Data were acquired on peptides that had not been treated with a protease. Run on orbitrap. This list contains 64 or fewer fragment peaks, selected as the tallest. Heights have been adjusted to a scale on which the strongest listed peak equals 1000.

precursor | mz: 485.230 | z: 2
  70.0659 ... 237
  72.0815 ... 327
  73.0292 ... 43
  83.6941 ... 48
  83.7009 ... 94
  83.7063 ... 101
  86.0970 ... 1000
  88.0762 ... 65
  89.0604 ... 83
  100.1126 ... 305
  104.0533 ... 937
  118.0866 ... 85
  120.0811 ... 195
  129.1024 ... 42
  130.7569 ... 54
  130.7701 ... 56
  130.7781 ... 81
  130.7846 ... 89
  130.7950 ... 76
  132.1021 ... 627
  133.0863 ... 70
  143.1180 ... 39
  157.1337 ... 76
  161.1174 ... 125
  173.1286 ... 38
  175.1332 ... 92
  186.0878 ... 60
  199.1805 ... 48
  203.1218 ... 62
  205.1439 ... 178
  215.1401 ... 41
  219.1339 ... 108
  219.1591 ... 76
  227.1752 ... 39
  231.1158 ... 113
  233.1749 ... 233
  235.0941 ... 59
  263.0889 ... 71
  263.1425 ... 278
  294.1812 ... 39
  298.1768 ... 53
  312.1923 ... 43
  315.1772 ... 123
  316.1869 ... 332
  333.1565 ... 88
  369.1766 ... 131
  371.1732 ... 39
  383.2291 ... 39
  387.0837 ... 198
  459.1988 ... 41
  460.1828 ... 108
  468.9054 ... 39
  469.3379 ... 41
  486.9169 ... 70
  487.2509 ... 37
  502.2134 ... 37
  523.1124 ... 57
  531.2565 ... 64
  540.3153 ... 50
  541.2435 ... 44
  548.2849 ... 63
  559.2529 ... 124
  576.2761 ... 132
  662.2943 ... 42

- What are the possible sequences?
  NAFSGVMML
Probability: 98%

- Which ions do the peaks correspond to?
  72.0815 -> immonium V, 86.0970 -> immonium L/I, 104.0533 -> immonium M, 120.0811 -> immonium F, 132.1021 -> y1, 186.0878 -> b2, 203.1218 -> internal VM-CO, 231.1158 -> internal VM, 235.0941 -> internal MM-CO, 263.0889 -> internal MM, 263.1425 -> y2, 333.1565 -> b3, 459.1988 -> b5-H2O, 460.1828 -> b5-NH3, 548.2849 -> a6, 559.2529 -> b6-NH3, 576.2761 -> b6